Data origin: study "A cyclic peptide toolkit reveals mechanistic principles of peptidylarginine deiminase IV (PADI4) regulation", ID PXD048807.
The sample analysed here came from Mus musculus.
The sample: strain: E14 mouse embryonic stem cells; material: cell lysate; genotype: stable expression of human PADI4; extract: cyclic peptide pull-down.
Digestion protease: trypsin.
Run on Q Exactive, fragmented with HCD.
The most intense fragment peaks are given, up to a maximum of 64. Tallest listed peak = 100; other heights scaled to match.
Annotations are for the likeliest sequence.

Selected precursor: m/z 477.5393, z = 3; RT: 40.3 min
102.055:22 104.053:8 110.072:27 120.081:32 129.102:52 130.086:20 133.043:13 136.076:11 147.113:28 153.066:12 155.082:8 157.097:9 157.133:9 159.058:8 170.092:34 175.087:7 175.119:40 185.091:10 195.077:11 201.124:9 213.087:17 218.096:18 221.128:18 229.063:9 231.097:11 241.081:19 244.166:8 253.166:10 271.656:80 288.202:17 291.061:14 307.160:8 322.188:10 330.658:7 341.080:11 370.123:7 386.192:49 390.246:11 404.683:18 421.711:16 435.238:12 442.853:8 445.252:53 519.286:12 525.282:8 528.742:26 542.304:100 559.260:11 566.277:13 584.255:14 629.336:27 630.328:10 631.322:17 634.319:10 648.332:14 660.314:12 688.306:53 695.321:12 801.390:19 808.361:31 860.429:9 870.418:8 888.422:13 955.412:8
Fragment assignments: y(1) +K = 147.113 | y(3) +SR = 390.246 | y(4) +E = 519.286 | y(5) +E = 648.332 | y(6) +C[Carbamidomethyl] = 808.361 | y(6)^2 = 404.683 | y(8)^2 +TF = 528.742 | y(1)-18 = 129.102 | y(1)-17 = 130.086 | y(9)-18^2 = 584.255 | b(2)-17 = 229.063 | a(2) = 218.096 | imm. E = 102.055 | imm. M = 104.053 | imm. F = 120.081 | imm. C(cam) = 133.043
Plausible peptides:
  NMETFC[Carbamidomethyl]EESRK, firm, 99%
Chemical formula: C57H91N17O22S2; Theoretical neutral mass: 1429.5966 Da; Precursor error: -0.4 ppm; Intensity explained: 27%; Bond coverage: 6 of 10; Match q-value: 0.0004; Taxon: Mus musculus; Measured neutral mass: 1429.596 Da; Residues whose order the peaks leave open: N1-E3, T4-F5, S9-R10